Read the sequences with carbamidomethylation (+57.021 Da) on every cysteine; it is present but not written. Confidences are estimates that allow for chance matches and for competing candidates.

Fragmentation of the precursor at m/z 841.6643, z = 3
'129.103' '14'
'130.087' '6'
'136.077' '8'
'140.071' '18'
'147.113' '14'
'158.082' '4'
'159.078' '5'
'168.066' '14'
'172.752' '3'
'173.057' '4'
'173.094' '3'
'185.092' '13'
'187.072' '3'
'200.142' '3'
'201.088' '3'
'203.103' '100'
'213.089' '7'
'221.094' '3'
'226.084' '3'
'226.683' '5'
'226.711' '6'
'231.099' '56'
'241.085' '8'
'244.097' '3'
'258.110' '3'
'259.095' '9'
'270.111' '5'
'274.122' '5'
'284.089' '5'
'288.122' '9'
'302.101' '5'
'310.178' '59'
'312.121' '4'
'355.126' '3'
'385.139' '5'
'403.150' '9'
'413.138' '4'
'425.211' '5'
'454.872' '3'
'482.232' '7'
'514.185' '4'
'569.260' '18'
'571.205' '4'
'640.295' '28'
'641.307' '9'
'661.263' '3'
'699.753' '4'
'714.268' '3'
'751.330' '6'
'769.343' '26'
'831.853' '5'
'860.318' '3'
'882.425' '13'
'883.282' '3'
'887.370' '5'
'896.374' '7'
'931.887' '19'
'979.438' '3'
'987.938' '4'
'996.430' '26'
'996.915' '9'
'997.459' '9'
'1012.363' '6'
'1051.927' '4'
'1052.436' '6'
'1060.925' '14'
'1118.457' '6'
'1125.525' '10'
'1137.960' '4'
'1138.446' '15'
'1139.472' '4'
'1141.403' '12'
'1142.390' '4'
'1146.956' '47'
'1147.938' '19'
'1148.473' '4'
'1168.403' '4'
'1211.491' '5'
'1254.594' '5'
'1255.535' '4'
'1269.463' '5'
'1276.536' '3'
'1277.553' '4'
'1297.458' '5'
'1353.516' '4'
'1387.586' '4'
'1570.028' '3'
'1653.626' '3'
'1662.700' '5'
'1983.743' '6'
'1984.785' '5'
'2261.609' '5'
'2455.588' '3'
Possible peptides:
1) TEGDEEAEEEQEENLEASGDYK + a sodium ion in place of a proton (+21.982 Da) (site open) [0.90]
Protein's organism: Homo sapiens | Neutral mass: 2521.971 Da
Labelled peaks: 129.103 = y1-18, 130.087 = y1-17, 136.077 = imm. Y, 147.113 = y1, 159.078 = internal AS, 173.057 = internal GD, 173.094 = internal EA-28, 187.072 = internal EG, 201.088 = internal EA, 203.103 = a2, 213.089 = b2-18, 226.084 = internal EN-18, 231.099 = b2, 241.085 = internal EE-18, 244.097 = internal EN, 258.110 = internal EQ, 259.095 = internal EE, 270.111 = b3-18, 284.089 = internal EGD-18, 288.122 = b3, 302.101 = internal EGD, 310.178 = y2, 385.139 = b4-18, 403.150 = b4, 425.211 = y3, 482.232 = y4, 514.185 = b5-18, 569.260 = y5, 640.295 = y6, 714.268 = b7-18, 751.330 = y7-18, 769.343 = y7, 831.853 = y14^2, 882.425 = y8, 887.370 = y15-18^2, 896.374 = y15^2, 931.887 = y16^2, 979.438 = y9-17, 996.430 = y17^2, 1051.927 = y18-18^2, 1052.436 = y18-17^2, 1060.925 = y18^2, 1118.457 = y19^2, 1125.525 = y10, 1137.960 = y20-18^2, 1138.446 = y20-17^2, 1146.956 = y20^2, 1211.491 = y21^2, 1276.536 = y11, 1387.586 = y12-17, 1662.700 = y14

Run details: The sample is from Homo sapiens. Recorded for this sample: strain: HEK293T; material: nuclear extract; extract: pull-down with biotinylated G4-containing core promoter DNA; treatment: vehicle (DMSO). Proteolysis: trypsin. These are HCD spectra acquired on Orbitrap Exploris 480.